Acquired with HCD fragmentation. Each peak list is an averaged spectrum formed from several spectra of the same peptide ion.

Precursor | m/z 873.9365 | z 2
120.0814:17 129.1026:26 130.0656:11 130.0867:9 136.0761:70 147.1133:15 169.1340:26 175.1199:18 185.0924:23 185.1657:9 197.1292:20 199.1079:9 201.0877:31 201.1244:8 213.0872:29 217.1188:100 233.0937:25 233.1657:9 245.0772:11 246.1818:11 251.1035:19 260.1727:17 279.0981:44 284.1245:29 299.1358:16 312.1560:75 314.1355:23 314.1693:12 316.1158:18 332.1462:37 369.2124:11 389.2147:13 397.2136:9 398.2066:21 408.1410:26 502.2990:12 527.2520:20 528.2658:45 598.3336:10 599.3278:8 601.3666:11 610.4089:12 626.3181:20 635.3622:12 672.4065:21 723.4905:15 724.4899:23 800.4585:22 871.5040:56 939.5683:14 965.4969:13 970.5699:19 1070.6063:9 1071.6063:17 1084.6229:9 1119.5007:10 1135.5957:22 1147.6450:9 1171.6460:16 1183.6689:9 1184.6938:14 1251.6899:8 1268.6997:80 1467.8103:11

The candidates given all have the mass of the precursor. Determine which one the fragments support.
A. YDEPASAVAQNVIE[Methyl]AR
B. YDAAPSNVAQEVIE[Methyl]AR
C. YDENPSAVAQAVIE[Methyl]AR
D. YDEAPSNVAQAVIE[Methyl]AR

Answer: D
b and y ions that find a matching peak: 8 for A, 5 for B, 10 for C and 13 for D.

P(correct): 95%
Interpreted peaks: 175.1199 (y1+ +R); 389.2147 (y3+ +E[Methyl]A); 502.2990 (y4+ +I); 601.3666 (y5+ +V); 672.4065 (y6+ +A); 800.4585 (y7+ +Q); 871.5040 (y8+ +A); 970.5699 (y9+ +V); 1084.6229 (y10+ +N); 1171.6460 (y11+ +S); 1268.6997 (y12+ +P); 279.0981 (b2+ +YD); 408.1410 (b3+ +E); 251.1035 (a2+); 299.1358 (PSN internal); 316.1158 (DEA internal); 398.2066 (PSNV internal); 136.0761 (immonium Y)